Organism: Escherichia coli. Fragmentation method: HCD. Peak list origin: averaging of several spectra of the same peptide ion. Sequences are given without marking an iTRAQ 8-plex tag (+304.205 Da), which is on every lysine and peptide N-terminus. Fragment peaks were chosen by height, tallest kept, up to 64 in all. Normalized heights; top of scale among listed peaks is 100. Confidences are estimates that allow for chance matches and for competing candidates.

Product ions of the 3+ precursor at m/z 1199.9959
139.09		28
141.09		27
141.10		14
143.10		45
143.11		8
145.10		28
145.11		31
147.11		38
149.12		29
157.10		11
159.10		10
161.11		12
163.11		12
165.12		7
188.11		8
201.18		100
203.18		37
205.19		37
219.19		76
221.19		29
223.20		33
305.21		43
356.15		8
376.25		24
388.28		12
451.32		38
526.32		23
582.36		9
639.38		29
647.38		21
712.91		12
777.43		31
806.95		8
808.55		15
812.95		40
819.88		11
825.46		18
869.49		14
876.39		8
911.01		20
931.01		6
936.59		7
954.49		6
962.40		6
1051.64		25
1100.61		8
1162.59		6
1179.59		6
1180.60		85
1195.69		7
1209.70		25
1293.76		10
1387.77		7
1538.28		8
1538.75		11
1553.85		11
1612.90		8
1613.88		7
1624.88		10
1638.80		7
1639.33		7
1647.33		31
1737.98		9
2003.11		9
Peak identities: 305.21 -> whole tag, 356.15 -> int(PEE), 376.25 -> b1, 451.32 -> y1, 526.32 -> b4^2, 582.36 -> y2, 639.38 -> y3, 647.38 -> b6^2, 712.91 -> b7^2, 777.43 -> b8^2, 806.95 -> y8^2, 808.55 -> b2, 812.95 -> b9^2, 825.46 -> y4, 869.49 -> b10^2, 911.01 -> b11-18^2, 931.01 -> y10^2, 1051.64 -> b4, 1162.59 -> y7-18, 1180.60 -> y7, 1209.70 -> b13^2, 1293.76 -> b6, 1553.85 -> b8, 1612.90 -> y8, 1613.88 -> y8+i, 1624.88 -> b9, 1737.98 -> b10
Potential peptides:
1. AKQDLEMEALTFKPEEWGMK - near certain, 99%
PTMs: only the fixed ones
Chemical formula: C134[13C]28H261N37[15N]4O45S2
Calculated monoisotopic mass: 3596.9657 Da
Explained intensity: 42%
Backbone bonds with an ion: 14 of 19
From protein: NADH-quinone oxidoreductase subunit C/D (nuoC, P33599)
Taxon: Escherichia coli
Stretches of unproven order: Q3-D4, L5-E6, T11-F12, P14-E16